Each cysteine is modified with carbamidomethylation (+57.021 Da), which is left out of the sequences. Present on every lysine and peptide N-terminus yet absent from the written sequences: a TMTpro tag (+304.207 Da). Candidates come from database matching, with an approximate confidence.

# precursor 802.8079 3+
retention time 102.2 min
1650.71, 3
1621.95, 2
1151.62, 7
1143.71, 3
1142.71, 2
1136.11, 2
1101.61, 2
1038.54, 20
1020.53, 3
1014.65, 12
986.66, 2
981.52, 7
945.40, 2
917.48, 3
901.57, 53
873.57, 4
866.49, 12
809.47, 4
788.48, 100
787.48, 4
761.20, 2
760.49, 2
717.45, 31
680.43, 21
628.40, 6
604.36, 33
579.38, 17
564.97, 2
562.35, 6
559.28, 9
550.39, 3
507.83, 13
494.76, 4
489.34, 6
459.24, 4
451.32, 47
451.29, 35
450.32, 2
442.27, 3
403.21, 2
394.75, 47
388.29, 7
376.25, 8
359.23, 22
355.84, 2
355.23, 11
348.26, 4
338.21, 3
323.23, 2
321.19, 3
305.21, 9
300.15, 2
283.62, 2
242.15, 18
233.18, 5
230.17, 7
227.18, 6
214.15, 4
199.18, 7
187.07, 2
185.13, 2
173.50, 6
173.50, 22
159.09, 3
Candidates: {"AIDLALLQLLGDGETQK": "99%"}
Bond coverage: 16 of 16; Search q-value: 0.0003; Organism: Rattus norvegicus; Stretches of unproven order: none
Fragment ions:
ion	m/z
b5	788.48
b6	901.57
y1	451.32
b3	604.36
b4	717.45
y3	680.43
y7	1038.54
internal LQ	242.15
y2	579.38
y5	866.49
b7	1014.65
internal LLQ	355.23
tag ion	305.21
b1	376.25
y6	981.52
y8	1151.62
internal LL-CO	199.18
internal LL	227.18
y2-NH3	562.35
b2	489.34
y4	809.47
a6	873.57
internal LQ-CO	214.15
a1	348.26
y7-H2O	1020.53
a5	760.49
b8	1142.71
a7	986.66
internal GE	187.07
internal LA	185.13
internal DLA	300.15

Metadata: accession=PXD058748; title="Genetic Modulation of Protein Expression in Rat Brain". The sample comes from Rattus norvegicus. Sample conditions: material: whole brain. Digestion was done with trypsin. Acquisition: HCD on Orbitrap Fusion.